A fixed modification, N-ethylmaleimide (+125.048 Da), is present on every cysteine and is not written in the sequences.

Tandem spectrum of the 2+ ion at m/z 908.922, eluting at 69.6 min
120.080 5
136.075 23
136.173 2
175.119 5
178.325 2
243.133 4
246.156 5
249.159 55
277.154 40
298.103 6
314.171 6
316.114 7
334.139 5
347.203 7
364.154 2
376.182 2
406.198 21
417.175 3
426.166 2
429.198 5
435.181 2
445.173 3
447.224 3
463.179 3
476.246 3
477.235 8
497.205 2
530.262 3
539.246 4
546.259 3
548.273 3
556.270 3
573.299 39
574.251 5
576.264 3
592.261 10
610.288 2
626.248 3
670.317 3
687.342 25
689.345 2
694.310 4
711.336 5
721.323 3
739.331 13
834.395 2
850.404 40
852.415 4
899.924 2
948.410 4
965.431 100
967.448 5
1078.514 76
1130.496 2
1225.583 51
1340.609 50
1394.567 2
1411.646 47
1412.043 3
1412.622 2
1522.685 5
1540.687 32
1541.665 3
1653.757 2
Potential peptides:
#1 YLEADFIDYNPETAR [99%]
Matched intensity: 93%
Backbone bonds with an ion: 13 of 14
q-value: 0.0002
Measured neutral mass: 1815.829 Da
Residues the ladder does not order: Y1-L2
Peak annotations:
mz,ion
175.119,y(1)
246.156,y(2)
347.203,y(3)
476.246,y(4)
573.299,y(5)
687.342,y(6)
850.404,y(7)
965.431,y(8)
1078.514,y(9)
1225.583,y(10)
1340.609,y(11)
1411.646,y(12)
1540.687,y(13)
277.154,b(2)
406.198,b(3)
477.235,b(4)
592.261,b(5)
739.331,b(6)
852.415,b(7)
967.448,b(8)
1130.496,b(9)
556.270,y(5)-NH3
670.317,y(6)-NH3
948.410,y(8)-NH3
1522.685,y(13)-H2O
574.251,b(5)-H2O
721.323,b(6)-H2O
834.395,b(7)-H2O
249.159,a(2)
711.336,a(6)
899.924,precursor-H2O 2+
243.133,int(LE)
298.103,int(EAD-H2O)
314.171,int(LEA)
316.114,int(EAD)
334.139,int(ADF)
429.198,int(LEAD)
447.224,int(ADFI)
463.179,int(EADF)
539.246,int(FIDY)
120.080,Imm-F
136.075,Imm-Y

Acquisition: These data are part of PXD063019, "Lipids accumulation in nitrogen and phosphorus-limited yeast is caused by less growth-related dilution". The study's record names Yarrowia lipolytica and Rhodotorula toruloides. Protease used: trypsin. Fragmentation type: HCD.